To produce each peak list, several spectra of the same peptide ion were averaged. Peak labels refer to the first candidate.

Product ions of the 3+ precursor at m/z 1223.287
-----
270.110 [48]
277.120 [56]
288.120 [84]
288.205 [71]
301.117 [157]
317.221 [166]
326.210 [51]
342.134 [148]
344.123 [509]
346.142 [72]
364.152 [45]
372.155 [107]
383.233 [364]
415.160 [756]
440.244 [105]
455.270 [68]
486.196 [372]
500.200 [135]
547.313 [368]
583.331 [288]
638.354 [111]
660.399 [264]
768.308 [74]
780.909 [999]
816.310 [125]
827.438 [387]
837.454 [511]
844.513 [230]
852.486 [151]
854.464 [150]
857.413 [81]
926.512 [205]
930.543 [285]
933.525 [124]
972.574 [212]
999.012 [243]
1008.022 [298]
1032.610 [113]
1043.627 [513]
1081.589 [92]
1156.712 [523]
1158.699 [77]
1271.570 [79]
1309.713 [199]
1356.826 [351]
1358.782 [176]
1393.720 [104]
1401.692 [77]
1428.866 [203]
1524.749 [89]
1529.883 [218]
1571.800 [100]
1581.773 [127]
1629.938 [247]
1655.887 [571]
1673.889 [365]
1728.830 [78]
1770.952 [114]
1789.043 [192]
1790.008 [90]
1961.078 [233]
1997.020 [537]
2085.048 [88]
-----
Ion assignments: [(440.24, "y3 +HQR"), (1401.69, "y11"), (1571.80, "y13 +GI"), (2085.05, "y18"), (277.12, "b2 +FE"), (364.15, "b3 +S"), (827.44, "y14-NH3++"), (346.14, "b3-H2O")]
Best match: FESLPEIAQQDIVLPDMAVGIYDWALVVDHQR
Certainty: 60%
Next best: none of these (confidence 40%)

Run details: The sample was obtained from Escherichia coli. The experiment used HCD for fragmentation.